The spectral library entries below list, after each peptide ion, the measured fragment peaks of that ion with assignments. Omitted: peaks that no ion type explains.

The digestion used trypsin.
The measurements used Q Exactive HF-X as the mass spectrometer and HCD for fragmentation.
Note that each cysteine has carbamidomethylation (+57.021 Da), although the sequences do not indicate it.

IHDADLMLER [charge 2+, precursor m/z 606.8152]
110.0732 35 Imm-H
158.0944 2 y1-NH3
175.1216 16 y1
223.1587 16 a2
251.1537 59 b2
253.0965 18 internal-HD
287.1395 1 y2-NH3
302.1027 1 internal-DAD
304.1663 2 y2
324.1349 2 internal-HDA
366.1826 13 b3
400.2204 2 y3-NH3
415.1896 1 internal-DADL
417.2538 3 y3
437.2194 2 b4
439.1632 4 internal-HDAD
541.2639 5 y9-H2O^2
548.2939 5 y4
550.2715 100 y9^2
552.2501 4 b5
597.8110 4 precursor-H2O^2
598.3034 1 precursor-NH3^2
661.3804 20 y5
665.3298 2 b6
776.4099 10 y6
796.3744 2 b7
847.4461 28 y7
945.4421 2 y8-NH3
962.4744 90 y8
1099.5414 3 y9
P(correct): 99%